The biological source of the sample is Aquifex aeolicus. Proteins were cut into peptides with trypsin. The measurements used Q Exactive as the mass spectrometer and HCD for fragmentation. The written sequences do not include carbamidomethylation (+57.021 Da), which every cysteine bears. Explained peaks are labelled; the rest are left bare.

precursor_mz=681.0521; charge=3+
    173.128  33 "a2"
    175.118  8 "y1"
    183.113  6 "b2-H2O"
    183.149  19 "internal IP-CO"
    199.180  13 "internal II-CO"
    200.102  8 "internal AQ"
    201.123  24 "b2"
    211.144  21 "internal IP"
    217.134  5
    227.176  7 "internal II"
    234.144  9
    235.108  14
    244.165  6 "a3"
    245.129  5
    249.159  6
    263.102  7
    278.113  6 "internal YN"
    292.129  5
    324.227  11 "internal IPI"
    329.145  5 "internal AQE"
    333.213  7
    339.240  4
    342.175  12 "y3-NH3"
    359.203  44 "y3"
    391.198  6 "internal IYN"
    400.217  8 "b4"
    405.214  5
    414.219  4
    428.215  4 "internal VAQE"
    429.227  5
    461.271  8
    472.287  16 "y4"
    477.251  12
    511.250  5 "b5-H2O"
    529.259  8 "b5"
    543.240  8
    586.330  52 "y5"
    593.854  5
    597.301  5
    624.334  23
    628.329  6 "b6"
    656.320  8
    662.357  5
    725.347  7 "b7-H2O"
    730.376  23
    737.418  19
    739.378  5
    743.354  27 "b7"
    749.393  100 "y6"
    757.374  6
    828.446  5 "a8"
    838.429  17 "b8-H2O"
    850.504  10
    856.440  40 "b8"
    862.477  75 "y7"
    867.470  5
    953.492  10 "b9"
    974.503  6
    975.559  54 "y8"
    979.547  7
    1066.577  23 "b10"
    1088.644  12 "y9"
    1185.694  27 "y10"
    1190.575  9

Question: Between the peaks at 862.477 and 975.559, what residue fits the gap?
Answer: A residue mass of 113.084, that of leucine or isoleucine (L/I), matches the observed gap of 113.082.

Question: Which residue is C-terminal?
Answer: That is arginine (R).

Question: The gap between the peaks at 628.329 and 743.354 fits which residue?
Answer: Between the peaks lies a gap of 115.025, matching aspartate (D), for which the residue mass is 115.027.

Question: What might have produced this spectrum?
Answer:
* TVAQEVDIPIIIYNIPSR	almost certain, 99%

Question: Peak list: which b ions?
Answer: b2, b4, b5, b6, b7, b8, b9 and b10.